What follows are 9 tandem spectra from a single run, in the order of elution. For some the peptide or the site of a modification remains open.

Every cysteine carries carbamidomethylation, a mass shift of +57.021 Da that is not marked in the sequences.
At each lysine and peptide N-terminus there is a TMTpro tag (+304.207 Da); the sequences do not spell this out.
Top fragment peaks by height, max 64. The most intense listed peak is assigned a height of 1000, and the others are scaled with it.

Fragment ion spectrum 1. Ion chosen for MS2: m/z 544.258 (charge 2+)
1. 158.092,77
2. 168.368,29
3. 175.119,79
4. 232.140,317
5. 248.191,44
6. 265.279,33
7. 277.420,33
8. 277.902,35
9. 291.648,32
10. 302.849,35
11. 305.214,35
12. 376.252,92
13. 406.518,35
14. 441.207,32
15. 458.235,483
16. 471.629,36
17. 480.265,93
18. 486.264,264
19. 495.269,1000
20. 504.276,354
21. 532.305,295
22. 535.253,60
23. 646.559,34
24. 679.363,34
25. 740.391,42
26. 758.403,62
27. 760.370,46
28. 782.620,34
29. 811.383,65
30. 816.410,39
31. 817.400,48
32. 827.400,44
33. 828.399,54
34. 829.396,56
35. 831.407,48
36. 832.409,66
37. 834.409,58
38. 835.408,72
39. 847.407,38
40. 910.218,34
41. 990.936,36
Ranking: {"ASS(ph)PEGR": "90%", "AS(ph)SPEGR": "5%"}
The doubt is over which residue is modified.
Fragment assignments for the leading candidate:
1. 158.092,77 <y1-NH3>
2. 168.368,29 <?>
3. 175.119,79 <y1>
4. 232.140,317 <y2>
5. 248.191,44 <?>
6. 265.279,33 <?>
7. 277.420,33 <?>
8. 277.902,35 <?>
9. 291.648,32 <?>
10. 302.849,35 <?>
11. 305.214,35 <tag ion>
12. 376.252,92 <b1>
13. 406.518,35 <?>
14. 441.207,32 <y4-NH3>
15. 458.235,483 <y4>
16. 471.629,36 <?>
17. 480.265,93 <?>
18. 486.264,264 <?>
19. 495.269,1000 <prec-H3PO4++>
20. 504.276,354 <?>
21. 532.305,295 <b3-H3PO4>
22. 535.253,60 <prec-H2O++>
23. 646.559,34 <?>
24. 679.363,34 <?>
25. 740.391,42 <?>
26. 758.403,62 <b5-H3PO4>
27. 760.370,46 <?>
28. 782.620,34 <?>
29. 811.383,65 <?>
30. 816.410,39 <?>
31. 817.400,48 <?>
32. 827.400,44 <?>
33. 828.399,54 <?>
34. 829.396,56 <?>
35. 831.407,48 <?>
36. 832.409,66 <?>
37. 834.409,58 <?>
38. 835.408,72 <?>
39. 847.407,38 <?>
40. 910.218,34 <?>
41. 990.936,36 <?>

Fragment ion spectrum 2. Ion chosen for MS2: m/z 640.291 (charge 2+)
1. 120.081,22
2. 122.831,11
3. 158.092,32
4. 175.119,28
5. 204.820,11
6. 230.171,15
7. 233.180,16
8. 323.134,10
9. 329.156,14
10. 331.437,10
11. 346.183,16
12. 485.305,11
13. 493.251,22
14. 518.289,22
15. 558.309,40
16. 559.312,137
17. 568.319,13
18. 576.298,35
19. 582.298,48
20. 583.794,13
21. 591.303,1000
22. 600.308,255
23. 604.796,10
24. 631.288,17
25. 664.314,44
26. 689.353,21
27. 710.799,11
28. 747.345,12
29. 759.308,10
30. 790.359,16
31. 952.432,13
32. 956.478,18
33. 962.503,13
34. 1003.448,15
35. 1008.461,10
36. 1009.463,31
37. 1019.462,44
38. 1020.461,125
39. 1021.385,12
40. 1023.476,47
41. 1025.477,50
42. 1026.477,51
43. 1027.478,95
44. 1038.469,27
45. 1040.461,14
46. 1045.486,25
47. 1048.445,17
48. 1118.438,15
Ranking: {"SGS(ph)GNFGGGR": "65%", "S(ph)GSGNFGGGR": "30%"}
The doubt is over which residue is modified.
Fragment assignments for the leading candidate:
1. 120.081,22 <immonium F>
2. 122.831,11 <?>
3. 158.092,32 <y1-NH3>
4. 175.119,28 <y1>
5. 204.820,11 <?>
6. 230.171,15 <?>
7. 233.180,16 <?>
8. 323.134,10 <?>
9. 329.156,14 <y4-NH3>
10. 331.437,10 <?>
11. 346.183,16 <y4>
12. 485.305,11 <?>
13. 493.251,22 <y5>
14. 518.289,22 <b3-H3PO4>
15. 558.309,40 <?>
16. 559.312,137 <?>
17. 568.319,13 <?>
18. 576.298,35 <?>
19. 582.298,48 <?>
20. 583.794,13 <?>
21. 591.303,1000 <prec-H3PO4++>
22. 600.308,255 <?>
23. 604.796,10 <?>
24. 631.288,17 <prec-H2O++>
25. 664.314,44 <y7>
26. 689.353,21 <b5-H3PO4>
27. 710.799,11 <?>
28. 747.345,12 <?>
29. 759.308,10 <?>
30. 790.359,16 <y9-H3PO4>
31. 952.432,13 <?>
32. 956.478,18 <?>
33. 962.503,13 <?>
34. 1003.448,15 <?>
35. 1008.461,10 <?>
36. 1009.463,31 <?>
37. 1019.462,44 <?>
38. 1020.461,125 <?>
39. 1021.385,12 <?>
40. 1023.476,47 <?>
41. 1025.477,50 <?>
42. 1026.477,51 <?>
43. 1027.478,95 <?>
44. 1038.469,27 <?>
45. 1040.461,14 <?>
46. 1045.486,25 <?>
47. 1048.445,17 <b8>
48. 1118.438,15 <?>

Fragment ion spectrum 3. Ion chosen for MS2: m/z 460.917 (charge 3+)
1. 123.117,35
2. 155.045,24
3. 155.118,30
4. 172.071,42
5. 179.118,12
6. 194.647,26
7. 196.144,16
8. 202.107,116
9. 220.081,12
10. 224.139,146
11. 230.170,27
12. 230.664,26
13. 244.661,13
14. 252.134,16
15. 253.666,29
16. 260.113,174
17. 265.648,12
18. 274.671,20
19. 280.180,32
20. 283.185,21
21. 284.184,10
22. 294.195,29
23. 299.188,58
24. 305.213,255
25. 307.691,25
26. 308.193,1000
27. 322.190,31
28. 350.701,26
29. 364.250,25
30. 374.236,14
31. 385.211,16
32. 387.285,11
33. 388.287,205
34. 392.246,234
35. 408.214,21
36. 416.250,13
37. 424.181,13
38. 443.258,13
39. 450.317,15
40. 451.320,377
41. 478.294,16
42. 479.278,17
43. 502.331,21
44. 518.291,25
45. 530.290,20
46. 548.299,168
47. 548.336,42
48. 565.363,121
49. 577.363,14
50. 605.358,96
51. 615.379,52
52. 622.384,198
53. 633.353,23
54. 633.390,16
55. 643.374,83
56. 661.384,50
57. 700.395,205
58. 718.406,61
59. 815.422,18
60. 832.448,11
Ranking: {"SSS(ph)LGNK": "95%"}
Fragment assignments:
1. 123.117,35 <?>
2. 155.045,24 <?>
3. 155.118,30 <?>
4. 172.071,42 <?>
5. 179.118,12 <?>
6. 194.647,26 <?>
7. 196.144,16 <?>
8. 202.107,116 <?>
9. 220.081,12 <?>
10. 224.139,146 <?>
11. 230.170,27 <?>
12. 230.664,26 <?>
13. 244.661,13 <?>
14. 252.134,16 <?>
15. 253.666,29 <?>
16. 260.113,174 <?>
17. 265.648,12 <?>
18. 274.671,20 <y2-NH3++>
19. 280.180,32 <?>
20. 283.185,21 <y2++>
21. 284.184,10 <?>
22. 294.195,29 <?>
23. 299.188,58 <?>
24. 305.213,255 <tag ion>
25. 307.691,25 <?>
26. 308.193,1000 <?>
27. 322.190,31 <?>
28. 350.701,26 <?>
29. 364.250,25 <a1>
30. 374.236,14 <?>
31. 385.211,16 <?>
32. 387.285,11 <?>
33. 388.287,205 <?>
34. 392.246,234 <b1>
35. 408.214,21 <?>
36. 416.250,13 <?>
37. 424.181,13 <?>
38. 443.258,13 <?>
39. 450.317,15 <?>
40. 451.320,377 <y1>
41. 478.294,16 <?>
42. 479.278,17 <b2>
43. 502.331,21 <?>
44. 518.291,25 <?>
45. 530.290,20 <?>
46. 548.299,168 <b3-H3PO4>
47. 548.336,42 <y2-NH3>
48. 565.363,121 <y2>
49. 577.363,14 <?>
50. 605.358,96 <y3-NH3>
51. 615.379,52 <?>
52. 622.384,198 <y3>
53. 633.353,23 <?>
54. 633.390,16 <?>
55. 643.374,83 <?>
56. 661.384,50 <b4-H3PO4>
57. 700.395,205 <?>
58. 718.406,61 <b5-H3PO4>
59. 815.422,18 <?>
60. 832.448,11 <b6-H3PO4>

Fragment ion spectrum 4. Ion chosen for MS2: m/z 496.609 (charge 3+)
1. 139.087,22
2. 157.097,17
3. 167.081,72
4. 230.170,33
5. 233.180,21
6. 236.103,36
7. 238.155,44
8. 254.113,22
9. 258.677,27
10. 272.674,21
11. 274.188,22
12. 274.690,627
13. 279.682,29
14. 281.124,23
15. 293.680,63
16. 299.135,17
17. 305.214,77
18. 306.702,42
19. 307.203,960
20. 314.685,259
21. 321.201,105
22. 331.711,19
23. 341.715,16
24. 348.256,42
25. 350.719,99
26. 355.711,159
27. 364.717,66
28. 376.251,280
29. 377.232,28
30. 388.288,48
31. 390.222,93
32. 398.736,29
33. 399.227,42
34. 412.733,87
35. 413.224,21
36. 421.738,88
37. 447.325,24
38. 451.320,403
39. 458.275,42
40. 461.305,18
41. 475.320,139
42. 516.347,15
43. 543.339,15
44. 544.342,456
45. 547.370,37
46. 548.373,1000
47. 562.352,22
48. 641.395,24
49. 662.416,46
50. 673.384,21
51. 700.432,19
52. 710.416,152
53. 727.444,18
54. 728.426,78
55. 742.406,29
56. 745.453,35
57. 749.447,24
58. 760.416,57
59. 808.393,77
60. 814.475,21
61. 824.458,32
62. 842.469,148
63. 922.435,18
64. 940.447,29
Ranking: {"AVS(ph)PSNPK": "99%"}
Fragment assignments:
1. 139.087,22 <?>
2. 157.097,17 <?>
3. 167.081,72 <?>
4. 230.170,33 <?>
5. 233.180,21 <?>
6. 236.103,36 <?>
7. 238.155,44 <?>
8. 254.113,22 <?>
9. 258.677,27 <?>
10. 272.674,21 <?>
11. 274.188,22 <?>
12. 274.690,627 <y2++>
13. 279.682,29 <?>
14. 281.124,23 <int PSN-H2O>
15. 293.680,63 <?>
16. 299.135,17 <int PSN>
17. 305.214,77 <tag ion>
18. 306.702,42 <?>
19. 307.203,960 <?>
20. 314.685,259 <?>
21. 321.201,105 <?>
22. 331.711,19 <y3++>
23. 341.715,16 <?>
24. 348.256,42 <a1>
25. 350.719,99 <?>
26. 355.711,159 <?>
27. 364.717,66 <?>
28. 376.251,280 <b1>
29. 377.232,28 <?>
30. 388.288,48 <?>
31. 390.222,93 <?>
32. 398.736,29 <?>
33. 399.227,42 <?>
34. 412.733,87 <?>
35. 413.224,21 <?>
36. 421.738,88 <?>
37. 447.325,24 <a2>
38. 451.320,403 <y1>
39. 458.275,42 <?>
40. 461.305,18 <?>
41. 475.320,139 <b2>
42. 516.347,15 <?>
43. 543.339,15 <?>
44. 544.342,456 <b3-H3PO4>
45. 547.370,37 <?>
46. 548.373,1000 <y2>
47. 562.352,22 <?>
48. 641.395,24 <b4-H3PO4>
49. 662.416,46 <y3>
50. 673.384,21 <?>
51. 700.432,19 <?>
52. 710.416,152 <?>
53. 727.444,18 <?>
54. 728.426,78 <b5-H3PO4>
55. 742.406,29 <?>
56. 745.453,35 <?>
57. 749.447,24 <y4>
58. 760.416,57 <?>
59. 808.393,77 <b5-H2O>
60. 814.475,21 <?>
61. 824.458,32 <?>
62. 842.469,148 <b6-H3PO4>
63. 922.435,18 <b6-H2O>
64. 940.447,29 <b6>

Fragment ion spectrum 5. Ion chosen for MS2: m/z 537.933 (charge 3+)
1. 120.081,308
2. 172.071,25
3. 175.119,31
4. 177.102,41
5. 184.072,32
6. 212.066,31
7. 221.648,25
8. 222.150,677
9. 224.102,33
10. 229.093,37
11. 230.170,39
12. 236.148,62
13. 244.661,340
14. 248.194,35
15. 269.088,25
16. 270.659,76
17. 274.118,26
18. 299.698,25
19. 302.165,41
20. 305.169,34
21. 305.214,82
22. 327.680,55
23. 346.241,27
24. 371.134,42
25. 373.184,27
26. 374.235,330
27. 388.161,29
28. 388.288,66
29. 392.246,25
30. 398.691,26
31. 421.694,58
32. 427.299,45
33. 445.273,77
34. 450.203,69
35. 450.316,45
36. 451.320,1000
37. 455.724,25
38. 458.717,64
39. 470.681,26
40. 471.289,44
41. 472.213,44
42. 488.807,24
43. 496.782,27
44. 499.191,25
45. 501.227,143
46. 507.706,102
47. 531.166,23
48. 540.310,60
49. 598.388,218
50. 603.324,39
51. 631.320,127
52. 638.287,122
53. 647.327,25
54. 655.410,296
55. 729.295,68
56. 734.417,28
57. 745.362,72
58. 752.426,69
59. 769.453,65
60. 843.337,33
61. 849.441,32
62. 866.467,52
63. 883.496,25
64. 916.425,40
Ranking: {"S(ph)PCNNGFK": "99%"}
Fragment assignments:
1. 120.081,308 <immonium F>
2. 172.071,25 <int NG>
3. 175.119,31 <?>
4. 177.102,41 <?>
5. 184.072,32 <?>
6. 212.066,31 <?>
7. 221.648,25 <?>
8. 222.150,677 <?>
9. 224.102,33 <?>
10. 229.093,37 <int NN>
11. 230.170,39 <?>
12. 236.148,62 <?>
13. 244.661,340 <?>
14. 248.194,35 <?>
15. 269.088,25 <?>
16. 270.659,76 <?>
17. 274.118,26 <?>
18. 299.698,25 <y2++>
19. 302.165,41 <?>
20. 305.169,34 <?>
21. 305.214,82 <tag ion>
22. 327.680,55 <?>
23. 346.241,27 <?>
24. 371.134,42 <?>
25. 373.184,27 <?>
26. 374.235,330 <?>
27. 388.161,29 <?>
28. 388.288,66 <?>
29. 392.246,25 <?>
30. 398.691,26 <?>
31. 421.694,58 <?>
32. 427.299,45 <?>
33. 445.273,77 <?>
34. 450.203,69 <?>
35. 450.316,45 <?>
36. 451.320,1000 <y1>
37. 455.724,25 <?>
38. 458.717,64 <?>
39. 470.681,26 <?>
40. 471.289,44 <b2-H3PO4>
41. 472.213,44 <b1>
42. 488.807,24 <?>
43. 496.782,27 <?>
44. 499.191,25 <?>
45. 501.227,143 <?>
46. 507.706,102 <?>
47. 531.166,23 <?>
48. 540.310,60 <?>
49. 598.388,218 <y2>
50. 603.324,39 <?>
51. 631.320,127 <b3-H3PO4>
52. 638.287,122 <?>
53. 647.327,25 <?>
54. 655.410,296 <y3>
55. 729.295,68 <b3>
56. 734.417,28 <?>
57. 745.362,72 <b4-H3PO4>
58. 752.426,69 <y4-NH3>
59. 769.453,65 <y4>
60. 843.337,33 <b4>
61. 849.441,32 <?>
62. 866.467,52 <y5-NH3>
63. 883.496,25 <y5>
64. 916.425,40 <b6-H3PO4>

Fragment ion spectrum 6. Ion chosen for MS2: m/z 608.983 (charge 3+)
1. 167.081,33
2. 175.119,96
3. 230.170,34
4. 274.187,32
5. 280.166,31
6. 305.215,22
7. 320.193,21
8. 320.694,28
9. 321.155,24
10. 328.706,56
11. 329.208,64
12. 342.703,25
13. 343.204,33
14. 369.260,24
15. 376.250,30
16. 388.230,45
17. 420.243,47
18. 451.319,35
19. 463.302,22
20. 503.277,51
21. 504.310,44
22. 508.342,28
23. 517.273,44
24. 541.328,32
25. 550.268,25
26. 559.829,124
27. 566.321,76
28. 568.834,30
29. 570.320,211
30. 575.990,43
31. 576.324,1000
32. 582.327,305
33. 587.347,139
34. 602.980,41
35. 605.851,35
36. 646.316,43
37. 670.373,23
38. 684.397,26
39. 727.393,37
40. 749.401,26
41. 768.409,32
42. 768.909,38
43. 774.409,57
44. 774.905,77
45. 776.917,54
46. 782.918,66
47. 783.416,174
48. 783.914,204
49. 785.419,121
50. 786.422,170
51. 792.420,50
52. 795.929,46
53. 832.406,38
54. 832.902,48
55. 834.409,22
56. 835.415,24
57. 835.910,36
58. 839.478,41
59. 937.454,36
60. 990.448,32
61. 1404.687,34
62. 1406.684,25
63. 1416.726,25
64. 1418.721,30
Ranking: {"KTSSS(ph)EENVR": "70%", "KTSS(ph)SEENVR": "25%"}
The doubt is over which residue is modified.
Fragment assignments for the leading candidate:
1. 167.081,33 <?>
2. 175.119,96 <y1>
3. 230.170,34 <?>
4. 274.187,32 <y2>
5. 280.166,31 <?>
6. 305.215,22 <tag ion>
7. 320.193,21 <?>
8. 320.694,28 <?>
9. 321.155,24 <?>
10. 328.706,56 <?>
11. 329.208,64 <?>
12. 342.703,25 <?>
13. 343.204,33 <?>
14. 369.260,24 <b1++>
15. 376.250,30 <?>
16. 388.230,45 <y3>
17. 420.243,47 <?>
18. 451.319,35 <?>
19. 463.302,22 <b3++>
20. 503.277,51 <?>
21. 504.310,44 <?>
22. 508.342,28 <?>
23. 517.273,44 <y4>
24. 541.328,32 <b5-H3PO4++>
25. 550.268,25 <?>
26. 559.829,124 <?>
27. 566.321,76 <?>
28. 568.834,30 <?>
29. 570.320,211 <?>
30. 575.990,43 <?>
31. 576.324,1000 <prec-H3PO4+++>
32. 582.327,305 <?>
33. 587.347,139 <?>
34. 602.980,41 <prec-H2O+++>
35. 605.851,35 <b6-H3PO4++>
36. 646.316,43 <y5>
37. 670.373,23 <b7-H3PO4++>
38. 684.397,26 <?>
39. 727.393,37 <b8-H3PO4++>
40. 749.401,26 <?>
41. 768.409,32 <?>
42. 768.909,38 <?>
43. 774.409,57 <?>
44. 774.905,77 <?>
45. 776.917,54 <?>
46. 782.918,66 <?>
47. 783.416,174 <?>
48. 783.914,204 <?>
49. 785.419,121 <?>
50. 786.422,170 <?>
51. 792.420,50 <?>
52. 795.929,46 <?>
53. 832.406,38 <?>
54. 832.902,48 <?>
55. 834.409,22 <?>
56. 835.415,24 <?>
57. 835.910,36 <?>
58. 839.478,41 <?>
59. 937.454,36 <?>
60. 990.448,32 <y9-H3PO4>
61. 1404.687,34 <?>
62. 1406.684,25 <?>
63. 1416.726,25 <?>
64. 1418.721,30 <?>

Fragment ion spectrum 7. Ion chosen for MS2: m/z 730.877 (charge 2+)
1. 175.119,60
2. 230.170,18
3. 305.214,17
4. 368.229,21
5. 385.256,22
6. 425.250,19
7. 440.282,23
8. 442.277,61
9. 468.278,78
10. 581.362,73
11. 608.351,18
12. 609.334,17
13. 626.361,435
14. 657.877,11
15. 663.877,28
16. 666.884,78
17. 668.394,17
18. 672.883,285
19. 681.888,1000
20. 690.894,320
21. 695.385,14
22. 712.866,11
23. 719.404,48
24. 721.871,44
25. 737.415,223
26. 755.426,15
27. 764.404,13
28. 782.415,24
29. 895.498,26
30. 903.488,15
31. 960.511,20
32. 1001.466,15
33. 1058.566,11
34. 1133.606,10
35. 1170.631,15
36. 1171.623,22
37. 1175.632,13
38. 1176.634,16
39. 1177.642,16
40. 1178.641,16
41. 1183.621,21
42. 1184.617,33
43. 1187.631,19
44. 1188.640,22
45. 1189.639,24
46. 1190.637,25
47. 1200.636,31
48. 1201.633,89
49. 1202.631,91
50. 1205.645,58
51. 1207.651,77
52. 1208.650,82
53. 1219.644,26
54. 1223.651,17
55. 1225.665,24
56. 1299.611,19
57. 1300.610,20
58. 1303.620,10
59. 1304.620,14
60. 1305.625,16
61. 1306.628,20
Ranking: {"YLSS(ph)PSGPLR": "99%"}
Fragment assignments:
1. 175.119,60 <y1>
2. 230.170,18 <?>
3. 305.214,17 <tag ion>
4. 368.229,21 <y3-NH3>
5. 385.256,22 <y3>
6. 425.250,19 <y4-NH3>
7. 440.282,23 <a1>
8. 442.277,61 <y4>
9. 468.278,78 <b1>
10. 581.362,73 <b2>
11. 608.351,18 <y6-H2O>
12. 609.334,17 <y6-NH3>
13. 626.361,435 <y6>
14. 657.877,11 <?>
15. 663.877,28 <?>
16. 666.884,78 <?>
17. 668.394,17 <b3>
18. 672.883,285 <?>
19. 681.888,1000 <prec-H3PO4++>
20. 690.894,320 <?>
21. 695.385,14 <y7-H3PO4>
22. 712.866,11 <?>
23. 719.404,48 <?>
24. 721.871,44 <prec-H2O++>
25. 737.415,223 <b4-H3PO4>
26. 755.426,15 <?>
27. 764.404,13 <?>
28. 782.415,24 <y8-H3PO4>
29. 895.498,26 <y9-H3PO4>
30. 903.488,15 <?>
31. 960.511,20 <?>
32. 1001.466,15 <b6-H2O>
33. 1058.566,11 <?>
34. 1133.606,10 <?>
35. 1170.631,15 <?>
36. 1171.623,22 <?>
37. 1175.632,13 <?>
38. 1176.634,16 <?>
39. 1177.642,16 <?>
40. 1178.641,16 <?>
41. 1183.621,21 <?>
42. 1184.617,33 <?>
43. 1187.631,19 <?>
44. 1188.640,22 <?>
45. 1189.639,24 <?>
46. 1190.637,25 <?>
47. 1200.636,31 <?>
48. 1201.633,89 <?>
49. 1202.631,91 <?>
50. 1205.645,58 <?>
51. 1207.651,77 <?>
52. 1208.650,82 <?>
53. 1219.644,26 <?>
54. 1223.651,17 <?>
55. 1225.665,24 <?>
56. 1299.611,19 <?>
57. 1300.610,20 <?>
58. 1303.620,10 <?>
59. 1304.620,14 <?>
60. 1305.625,16 <?>
61. 1306.628,20 <?>

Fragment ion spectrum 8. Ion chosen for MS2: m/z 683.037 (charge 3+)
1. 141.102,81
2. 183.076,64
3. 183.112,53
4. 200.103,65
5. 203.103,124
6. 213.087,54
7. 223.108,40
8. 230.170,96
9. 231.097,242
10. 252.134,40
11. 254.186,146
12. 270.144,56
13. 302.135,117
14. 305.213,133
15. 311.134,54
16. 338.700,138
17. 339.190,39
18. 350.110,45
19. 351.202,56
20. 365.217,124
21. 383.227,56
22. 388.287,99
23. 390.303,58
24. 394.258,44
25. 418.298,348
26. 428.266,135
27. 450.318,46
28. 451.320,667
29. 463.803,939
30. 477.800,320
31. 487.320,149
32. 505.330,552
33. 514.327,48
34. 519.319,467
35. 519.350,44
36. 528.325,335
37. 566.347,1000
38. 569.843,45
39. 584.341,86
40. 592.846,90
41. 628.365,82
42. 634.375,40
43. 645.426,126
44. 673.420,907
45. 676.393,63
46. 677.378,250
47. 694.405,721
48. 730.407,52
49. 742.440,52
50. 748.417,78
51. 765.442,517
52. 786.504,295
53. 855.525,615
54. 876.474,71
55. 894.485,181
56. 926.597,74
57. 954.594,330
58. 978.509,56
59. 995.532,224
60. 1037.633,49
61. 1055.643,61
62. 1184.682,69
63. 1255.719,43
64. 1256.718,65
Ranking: {"ISPALS(ph)VTEAQDK": "99%"}
Fragment assignments:
1. 141.102,81 <?>
2. 183.076,64 <?>
3. 183.112,53 <?>
4. 200.103,65 <int AQ>
5. 203.103,124 <int TE-CO>
6. 213.087,54 <int TE-H2O>
7. 223.108,40 <?>
8. 230.170,96 <?>
9. 231.097,242 <int TE>
10. 252.134,40 <?>
11. 254.186,146 <?>
12. 270.144,56 <?>
13. 302.135,117 <int TEA>
14. 305.213,133 <tag ion>
15. 311.134,54 <?>
16. 338.700,138 <y3-H2O++>
17. 339.190,39 <y3-NH3++>
18. 350.110,45 <?>
19. 351.202,56 <?>
20. 365.217,124 <?>
21. 383.227,56 <y4++>
22. 388.287,99 <?>
23. 390.303,58 <a1>
24. 394.258,44 <?>
25. 418.298,348 <b1>
26. 428.266,135 <?>
27. 450.318,46 <?>
28. 451.320,667 <y1>
29. 463.803,939 <?>
30. 477.800,320 <?>
31. 487.320,149 <b2-H2O>
32. 505.330,552 <b2>
33. 514.327,48 <?>
34. 519.319,467 <?>
35. 519.350,44 <?>
36. 528.325,335 <?>
37. 566.347,1000 <y2>
38. 569.843,45 <?>
39. 584.341,86 <?>
40. 592.846,90 <?>
41. 628.365,82 <?>
42. 634.375,40 <?>
43. 645.426,126 <a4>
44. 673.420,907 <b4>
45. 676.393,63 <y3-H2O>
46. 677.378,250 <y3-NH3>
47. 694.405,721 <y3>
48. 730.407,52 <?>
49. 742.440,52 <?>
50. 748.417,78 <y4-NH3>
51. 765.442,517 <y4>
52. 786.504,295 <b5>
53. 855.525,615 <b6-H3PO4>
54. 876.474,71 <y5-H2O>
55. 894.485,181 <y5>
56. 926.597,74 <?>
57. 954.594,330 <b7-H3PO4>
58. 978.509,56 <y6-NH3>
59. 995.532,224 <y6>
60. 1037.633,49 <?>
61. 1055.643,61 <b8-H3PO4>
62. 1184.682,69 <b9-H3PO4>
63. 1255.719,43 <b10-H3PO4>
64. 1256.718,65 <b10-H3PO4 iso1>

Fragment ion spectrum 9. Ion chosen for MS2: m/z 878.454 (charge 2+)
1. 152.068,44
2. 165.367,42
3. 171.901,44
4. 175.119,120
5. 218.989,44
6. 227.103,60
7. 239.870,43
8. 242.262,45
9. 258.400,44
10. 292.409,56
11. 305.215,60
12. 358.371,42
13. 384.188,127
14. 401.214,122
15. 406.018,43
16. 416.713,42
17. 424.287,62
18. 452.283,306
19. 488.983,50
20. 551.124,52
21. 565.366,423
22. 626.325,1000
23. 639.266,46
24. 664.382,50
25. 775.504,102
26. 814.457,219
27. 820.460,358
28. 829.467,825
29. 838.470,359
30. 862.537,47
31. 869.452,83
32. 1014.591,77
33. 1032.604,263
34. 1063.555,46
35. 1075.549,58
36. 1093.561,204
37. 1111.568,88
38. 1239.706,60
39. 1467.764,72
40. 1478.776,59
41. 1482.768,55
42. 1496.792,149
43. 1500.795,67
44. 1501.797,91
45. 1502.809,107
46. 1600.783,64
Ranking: {"FLPISST(ph)PQPER": "70%", "FLPISS(ph)TPQPER": "25%"}
The doubt is over which residue is modified.
Fragment assignments for the leading candidate:
1. 152.068,44 <?>
2. 165.367,42 <?>
3. 171.901,44 <?>
4. 175.119,120 <y1>
5. 218.989,44 <?>
6. 227.103,60 <int PE>
7. 239.870,43 <?>
8. 242.262,45 <?>
9. 258.400,44 <?>
10. 292.409,56 <?>
11. 305.215,60 <tag ion>
12. 358.371,42 <?>
13. 384.188,127 <y3-NH3>
14. 401.214,122 <y3>
15. 406.018,43 <?>
16. 416.713,42 <?>
17. 424.287,62 <a1>
18. 452.283,306 <b1>
19. 488.983,50 <?>
20. 551.124,52 <?>
21. 565.366,423 <b2>
22. 626.325,1000 <y5>
23. 639.266,46 <?>
24. 664.382,50 <?>
25. 775.504,102 <b4>
26. 814.457,219 <?>
27. 820.460,358 <?>
28. 829.467,825 <prec-H3PO4++>
29. 838.470,359 <?>
30. 862.537,47 <b5>
31. 869.452,83 <prec-H2O++>
32. 1014.591,77 <?>
33. 1032.604,263 <b7-H3PO4>
34. 1063.555,46 <?>
35. 1075.549,58 <?>
36. 1093.561,204 <y10-H3PO4>
37. 1111.568,88 <?>
38. 1239.706,60 <?>
39. 1467.764,72 <?>
40. 1478.776,59 <?>
41. 1482.768,55 <?>
42. 1496.792,149 <?>
43. 1500.795,67 <?>
44. 1501.797,91 <?>
45. 1502.809,107 <?>
46. 1600.783,64 <?>

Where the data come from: Biological source: Homo sapiens. The study builds a human iPSC-derived sensory neuron model of paclitaxel-induced axon degeneration and screens kinase inhibitors for neuroprotection, identifying STE20 kinases (MAP4K4, MINK1, TNIK) as targets. This dataset holds the 24 high-pH reversed-phase fractions of one TMTpro 18plex phosphoproteome multiplex, in which the compared conditions are mixed within each run. Conditions of this sample: run type: fraction series; extract: Fe-NTA phosphopeptide enrichment; fraction: 12. The peptides come from proteins digested with trypsin. Recorded with HCD fragmentation (instrument: Orbitrap Ascend).